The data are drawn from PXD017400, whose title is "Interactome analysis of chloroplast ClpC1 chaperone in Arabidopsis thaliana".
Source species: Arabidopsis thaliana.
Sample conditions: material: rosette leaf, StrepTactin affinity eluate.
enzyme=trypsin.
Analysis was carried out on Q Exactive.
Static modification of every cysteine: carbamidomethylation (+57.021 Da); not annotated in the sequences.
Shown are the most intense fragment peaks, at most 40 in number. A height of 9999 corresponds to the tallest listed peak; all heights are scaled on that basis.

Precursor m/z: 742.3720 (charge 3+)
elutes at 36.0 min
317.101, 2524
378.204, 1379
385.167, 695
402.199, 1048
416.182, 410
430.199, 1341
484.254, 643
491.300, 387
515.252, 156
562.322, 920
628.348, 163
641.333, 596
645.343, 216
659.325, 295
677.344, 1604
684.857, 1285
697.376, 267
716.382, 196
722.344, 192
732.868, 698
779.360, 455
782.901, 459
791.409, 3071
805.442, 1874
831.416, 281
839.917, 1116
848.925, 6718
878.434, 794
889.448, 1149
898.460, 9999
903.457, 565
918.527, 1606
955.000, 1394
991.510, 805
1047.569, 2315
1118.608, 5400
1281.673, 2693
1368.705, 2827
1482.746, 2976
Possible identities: {"DSNIVDVNSYAELKDAISSGK": "confident, 99%"}
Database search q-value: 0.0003
Neutral mass: 2224.094 Da
Peak assignments:
317.101, 2524 "unassigned"
378.204, 1379 "y4"
385.167, 695 "unassigned"
402.199, 1048 "a4"
416.182, 410 "unassigned"
430.199, 1341 "b4"
484.254, 643 "unassigned"
491.300, 387 "unassigned"
515.252, 156 "unassigned"
562.322, 920 "y6"
628.348, 163 "unassigned"
641.333, 596 "y12²⁺"
645.343, 216 "unassigned"
659.325, 295 "unassigned"
677.344, 1604 "y7"
684.857, 1285 "y13²⁺"
697.376, 267 "unassigned"
716.382, 196 "unassigned"
722.344, 192 "unassigned"
732.868, 698 "y14-H2O²⁺"
779.360, 455 "unassigned"
782.901, 459 "y15-NH3²⁺"
791.409, 3071 "y15²⁺"
805.442, 1874 "y8"
831.416, 281 "unassigned"
839.917, 1116 "y16-H2O²⁺"
848.925, 6718 "y16²⁺"
878.434, 794 "unassigned"
889.448, 1149 "y17-H2O²⁺"
898.460, 9999 "y17²⁺"
903.457, 565 "unassigned"
918.527, 1606 "y9"
955.000, 1394 "y18²⁺"
991.510, 805 "unassigned"
1047.569, 2315 "y10"
1118.608, 5400 "y11"
1281.673, 2693 "y12"
1368.705, 2827 "y13"
1482.746, 2976 "y14"